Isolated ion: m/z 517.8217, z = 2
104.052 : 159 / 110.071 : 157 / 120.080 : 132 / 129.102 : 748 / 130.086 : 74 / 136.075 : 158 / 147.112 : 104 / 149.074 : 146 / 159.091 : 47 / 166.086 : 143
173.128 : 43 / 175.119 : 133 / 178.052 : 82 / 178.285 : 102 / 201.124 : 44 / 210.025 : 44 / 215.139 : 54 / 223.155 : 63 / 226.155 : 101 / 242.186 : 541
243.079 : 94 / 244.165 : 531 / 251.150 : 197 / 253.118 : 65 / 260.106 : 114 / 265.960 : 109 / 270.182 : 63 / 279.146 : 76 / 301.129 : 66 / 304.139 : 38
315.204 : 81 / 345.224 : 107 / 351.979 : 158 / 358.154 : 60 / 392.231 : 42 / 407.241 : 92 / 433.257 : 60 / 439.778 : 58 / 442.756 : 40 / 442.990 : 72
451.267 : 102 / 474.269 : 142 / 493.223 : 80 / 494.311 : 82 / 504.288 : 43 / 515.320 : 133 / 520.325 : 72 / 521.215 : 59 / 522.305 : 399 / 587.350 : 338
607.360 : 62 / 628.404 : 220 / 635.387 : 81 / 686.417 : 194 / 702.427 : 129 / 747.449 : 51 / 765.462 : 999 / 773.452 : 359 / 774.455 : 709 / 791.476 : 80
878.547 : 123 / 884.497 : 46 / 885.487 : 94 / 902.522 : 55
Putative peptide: (cam)-VIHLSLAPK
Confidence: 0.85
PTMs: carbamidomethylation on the N-terminus
Formula: C48H83N13O12
Precursor mass error: +0.4 ppm
Matched intensity: 49%
Protein match: Protein RRP5 homolog (Pdcd11, Q6NS46)
Residues: 1812-1820
Species: Mus musculus
Stretches of unproven order: none
Matched peaks: 110.071 Imm-H, 129.102 a1+, 130.086 y1-NH3+, 147.112 y1+, 173.128 int. LS-CO, 201.124 int. LS, 223.155 int. IH-CO, 226.155 y2-H2O+, 242.186 a2+, 244.165 y2+, 251.150 int. IH, 270.182 b2+, 315.204 y3+, 407.241 b3+, 439.778 y8++, 451.267 int. IHLS, 515.320 y5+, 520.325 b4+, 607.360 b5+, 628.404 y6+, 702.427 b6-H2O+, 747.449 y7-H2O+, 765.462 y7+, 791.476 b7+, 878.547 y8+

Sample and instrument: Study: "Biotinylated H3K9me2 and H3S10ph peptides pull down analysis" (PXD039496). The sample originates from Mus musculus. Experimental condition: strain: EGFP-SSC cell line; material: spermatogonial stem cell lysate; treatment: H3S10ph peptide bait; time: 48 h differentiation co-culture; extract: biotin-streptavidin peptide pull-down, on-bead digest. Proteins were proteolysed with trypsin. Instrument for these spectra: Orbitrap Fusion Lumos. Where isotope peaks gave a fragment's charge, it was converted to its singly charged m/z.